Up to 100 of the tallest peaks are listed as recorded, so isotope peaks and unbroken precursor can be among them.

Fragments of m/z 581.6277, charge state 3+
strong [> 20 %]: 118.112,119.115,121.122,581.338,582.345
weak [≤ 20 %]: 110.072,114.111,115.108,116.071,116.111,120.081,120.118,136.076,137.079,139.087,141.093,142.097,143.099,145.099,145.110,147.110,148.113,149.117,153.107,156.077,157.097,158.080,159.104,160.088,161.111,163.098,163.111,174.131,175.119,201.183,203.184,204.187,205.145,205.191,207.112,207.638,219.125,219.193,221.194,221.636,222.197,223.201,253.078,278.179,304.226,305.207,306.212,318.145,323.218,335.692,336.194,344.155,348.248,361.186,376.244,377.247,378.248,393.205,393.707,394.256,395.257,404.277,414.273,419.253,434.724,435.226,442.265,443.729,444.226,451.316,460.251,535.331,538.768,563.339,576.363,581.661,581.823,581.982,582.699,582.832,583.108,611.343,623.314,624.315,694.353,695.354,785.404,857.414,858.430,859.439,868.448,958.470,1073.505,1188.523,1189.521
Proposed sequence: (+304.21)-HLDDTYAYVGER
Posterior probability: 0.99
Chemical formula: C70[13C]7H115N20[15N]O25 | Monoisotopic mass: 1741.8578 Da | Intensity explained: 41% | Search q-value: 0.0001 | Taxon: Penaeus vannamei | Neutral mass: 1741.861 Da | Specificity: one end was not made by the enzyme
Ion assignments:
110.072,imm. H
114.111,tag reporter
115.108,tag reporter
116.111,tag reporter
118.112,tag reporter
119.115,tag reporter
120.118,tag reporter
121.122,tag reporter
136.076,imm. Y
137.079,imm. Y isotope
175.119,y1
221.636,b1²⁺
278.179,b2²⁺
335.692,b3²⁺
336.194,b3²⁺ isotope
344.155,y3-NH3
361.186,y3
393.205,b4²⁺
393.707,b4²⁺ isotope
414.273,a1
434.724,b5-H2O²⁺
435.226,b5-H2O²⁺ isotope
442.265,b1
443.729,b5²⁺
444.226,b5²⁺ isotope
460.251,y4
623.314,y5
624.315,y5 isotope
694.353,y6
695.354,y6 isotope
785.404,b4
857.414,y7
868.448,b5-H2O
958.470,y8
1073.505,y9
1188.523,y10
1189.521,y10 isotope

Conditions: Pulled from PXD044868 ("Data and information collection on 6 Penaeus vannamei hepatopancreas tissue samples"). Source species: Penaeus vannamei. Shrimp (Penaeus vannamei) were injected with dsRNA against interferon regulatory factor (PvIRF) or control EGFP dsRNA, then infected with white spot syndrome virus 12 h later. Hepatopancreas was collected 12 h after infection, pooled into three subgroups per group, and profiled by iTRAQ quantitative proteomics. Conditions of this sample: material: hepatopancreas; treatment: white spot syndrome virus infection; time: 12 h post infection. Digested with trypsin. The experiment used Q Exactive HF as its mass spectrometer.